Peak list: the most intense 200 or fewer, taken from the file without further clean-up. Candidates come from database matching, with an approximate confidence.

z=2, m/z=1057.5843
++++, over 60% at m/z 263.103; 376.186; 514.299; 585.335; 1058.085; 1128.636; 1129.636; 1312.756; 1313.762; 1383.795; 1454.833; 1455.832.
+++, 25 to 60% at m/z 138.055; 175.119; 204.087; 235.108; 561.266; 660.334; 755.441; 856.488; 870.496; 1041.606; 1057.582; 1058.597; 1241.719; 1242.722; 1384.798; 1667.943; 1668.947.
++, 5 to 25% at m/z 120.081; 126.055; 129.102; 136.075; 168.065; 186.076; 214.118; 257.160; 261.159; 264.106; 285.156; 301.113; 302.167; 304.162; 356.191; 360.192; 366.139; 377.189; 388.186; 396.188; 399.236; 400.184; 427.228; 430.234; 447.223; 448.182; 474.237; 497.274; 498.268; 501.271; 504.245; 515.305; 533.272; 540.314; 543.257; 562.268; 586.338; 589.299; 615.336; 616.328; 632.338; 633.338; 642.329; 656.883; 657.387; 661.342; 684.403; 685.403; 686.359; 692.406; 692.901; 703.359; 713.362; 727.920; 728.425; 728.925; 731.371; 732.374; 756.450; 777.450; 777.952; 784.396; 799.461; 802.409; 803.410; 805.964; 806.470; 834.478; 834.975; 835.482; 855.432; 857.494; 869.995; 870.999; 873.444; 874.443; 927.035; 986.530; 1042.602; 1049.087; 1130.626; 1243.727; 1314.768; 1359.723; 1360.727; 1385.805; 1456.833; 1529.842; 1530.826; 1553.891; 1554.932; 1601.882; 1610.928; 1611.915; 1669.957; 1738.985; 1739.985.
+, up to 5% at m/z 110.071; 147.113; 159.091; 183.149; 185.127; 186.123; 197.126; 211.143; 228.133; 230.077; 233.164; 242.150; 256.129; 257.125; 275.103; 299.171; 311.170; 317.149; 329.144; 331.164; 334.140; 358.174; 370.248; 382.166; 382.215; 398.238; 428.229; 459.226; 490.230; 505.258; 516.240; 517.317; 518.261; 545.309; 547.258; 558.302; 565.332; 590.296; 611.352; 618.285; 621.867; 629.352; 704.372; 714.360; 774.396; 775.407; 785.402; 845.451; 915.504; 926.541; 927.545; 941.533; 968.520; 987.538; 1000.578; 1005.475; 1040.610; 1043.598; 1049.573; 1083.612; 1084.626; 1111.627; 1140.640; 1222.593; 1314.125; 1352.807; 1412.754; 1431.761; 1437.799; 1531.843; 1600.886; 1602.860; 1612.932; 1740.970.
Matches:
1. DFLAGGVAAAISK[+57.0215]TAVAPIER: 0.90
PTMs: carbamidomethylation on K13; Theoretical neutral mass: 2113.1532 Da; Matched intensity: 75%; Backbone bonds with an ion: 18 of 20; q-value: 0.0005; Taxon: Mus musculus; Observed mass: 2113.154 Da; Order taken from the database: D1-F2, P18-I19
Matched peaks:
- 120.081: Imm-F
- 175.119: y1
- 183.149: int PI-CO
- 185.127: int LA
- 211.143: int PI
- 214.118: int GGV
- 228.133: int GVA
- 233.164: int FL-CO
- 235.108: a2
- 242.150: int LAG
- 261.159: int FL
- 263.103: b2
- 264.106: b2 iso1
- 285.156: int AGGV
- 299.171: int LAGG
- 304.162: y2
- 358.174: b3-H2O
- 376.186: b3
- 377.189: b3 iso1
- 399.236: y3-H2O
- 447.223: b4
- 497.274: y4-NH3
- 504.245: b5
- 514.299: y4
- 515.305: y4 iso1
- 533.272: a6
- 543.257: b6-H2O
- 561.266: b6
- 562.268: b6 iso1
- 585.335: y5
- 586.338: y5 iso1
- 632.338: a7
- 633.338: a7 iso1
- 642.329: b7-H2O
- 656.883: y12 2+
- 657.387: y12 2+ iso1
- 660.334: b7
- 661.342: b7 iso1
- 684.403: y6
- 685.403: y6 iso1
- 692.406: y13 2+
- 692.901: y13 2+ iso1
- 713.362: b8-H2O
- 714.360: b8-H2O iso1
- 727.920: y14 2+
- 728.425: y14 2+ iso1
- 728.925: y14 2+ iso2
- 731.371: b8
- 732.374: b8 iso1
- 755.441: y7
- 756.450: y7 iso1
- 777.450: y15 2+
- 777.952: y15 2+ iso1
- 784.396: b9-H2O
- 785.402: b9-H2O iso1
- 802.409: b9
- 803.410: b9 iso1
- 805.964: y16 2+
- 806.470: y16 2+ iso1
- 834.478: y17 2+
- 834.975: y17 2+ iso1
- 835.482: y17 2+ iso2
- 845.451: a10
- 855.432: b10-H2O
- 856.488: y8
- 857.494: y8 iso1
- 869.995: y18 2+
- 873.444: b10
- 874.443: b10 iso1
- 926.541: y19 2+
- 968.520: b11-H2O
- 986.530: b11
- 987.538: b11 iso1
- 1041.606: y9
- 1042.602: y9 iso1
- 1043.598: y9 iso2
- 1057.582: precursor 2+
- 1128.636: y10
- 1129.636: y10 iso1
- 1241.719: y11
- 1242.722: y11 iso1
- 1243.727: y11 iso2
- 1312.756: y12
- 1313.762: y12 iso1
- 1314.768: y12 iso2
- 1359.723: b14
- 1360.727: b14 iso1
- 1383.795: y13
- 1384.798: y13 iso1
- 1385.805: y13 iso2
- 1412.754: b15-H2O
- 1437.799: y14-NH3
- 1454.833: y14
- 1455.832: y14 iso1
- 1456.833: y14 iso2
- 1529.842: b16
- 1553.891: y15
- 1610.928: y16
- 1667.943: y17
- 1668.947: y17 iso1
- 1669.957: y17 iso2
- 1738.985: y18
- 1739.985: y18 iso1

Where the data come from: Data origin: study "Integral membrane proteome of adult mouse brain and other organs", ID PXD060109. Organism: Mus musculus. Sample details: genotype: wild type; material: kidney; extract: integral membrane fraction (carbonate-extracted); time: adult. The peptides come from proteins digested with trypsin.